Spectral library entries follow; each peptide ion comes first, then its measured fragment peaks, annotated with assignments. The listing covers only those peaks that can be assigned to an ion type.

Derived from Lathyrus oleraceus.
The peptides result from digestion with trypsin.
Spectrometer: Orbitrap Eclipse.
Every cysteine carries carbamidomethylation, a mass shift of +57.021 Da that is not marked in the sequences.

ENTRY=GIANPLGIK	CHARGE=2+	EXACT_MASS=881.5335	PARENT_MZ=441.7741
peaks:
84.080;233 (imm. K-17)
86.096;2659 (imm. L/I)
129.101;310 (y1-18)
130.085;245 (y1-17)
143.117;10000 (a2)
147.112;558 (y1)
158.091;137 (int AN-28)
171.112;1128 (b2)
183.148;292 (int PL-28)
186.086;648 (int AN)
211.143;203 (int PL)
242.148;250 (b3)
260.196;201 (y2)
264.180;206 (y5^2)
268.165;804 (int PLG)
283.139;234 (int ANP)
317.217;1255 (y3)
325.184;105 (int NPL)
381.249;576 (int PLGI)
382.207;265 (int NPLG)
396.223;126 (int IANP)
430.302;348 (y4)
432.770;113 (parent-18^2)
436.219;569 (b5-17)
453.245;768 (b5)
527.354;4326 (y5)
538.334;149 (a6)
549.302;276 (b6-17)
566.331;457 (b6)
624.370;169 (y6-17)
641.397;1376 (y6)
712.434;5400 (y7)
Reliability: 99%

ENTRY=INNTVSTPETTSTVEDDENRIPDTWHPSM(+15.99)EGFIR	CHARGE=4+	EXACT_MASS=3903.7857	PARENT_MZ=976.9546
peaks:
110.071;1101 (imm. H)
175.119;1158 (y1)
211.107;1059 (b2-17)
228.134;4525 (b2)
310.140;1347 (int TPE-18)
312.130;3654 (int NNT-18)
328.150;2749 (int TPE)
330.141;1276 (int NNT)
342.177;2698 (b3)
425.213;4081 (b4-18)
443.225;3555 (b4)
476.731;1173 (y8^2)
492.294;1585 (y4)
524.283;3227 (b5-18)
542.294;1393 (b5)
545.261;1702 (y9^2)
688.826;2282 (y11^2)
794.864;2297 (y13^2)
888.459;4099 (y8-64)
952.456;9772 (y8)
1051.004;1428 (y17^2)
1051.501;2479 (y17^2 iso1)
1059.153;10000 (y27^3)
1089.514;1564 (y9)
1092.835;1653 (y28^3)
1108.515;1980 (y18^2)
1166.028;1424 (y19^2)
1166.531;2387 (y19^2 iso1)
1198.550;1046 (y20-64^2)
1199.049;2145 (b22-17^2)
1230.547;2506 (y20^2)
1231.053;5243 (y20^2 iso1)
1280.083;1486 (y21^2)
1280.585;3594 (y21^2 iso1)
1330.607;1153 (y22^2)
1342.126;1486 (y23-64^2)
1342.625;3236 (y23-64^2 iso1)
1374.124;2118 (y23^2)
1374.627;5838 (y23^2 iso1)
1376.642;1369 (y11)
1392.646;1161 (y24-64^2)
1393.149;2474 (y24-64^2 iso1)
1424.649;2018 (y24^2)
1425.148;4462 (y24^2 iso1)
1475.180;1409 (y25^2)
1588.228;1203 (y27^2)
1588.720;7428 (y13)
Reliability: 99%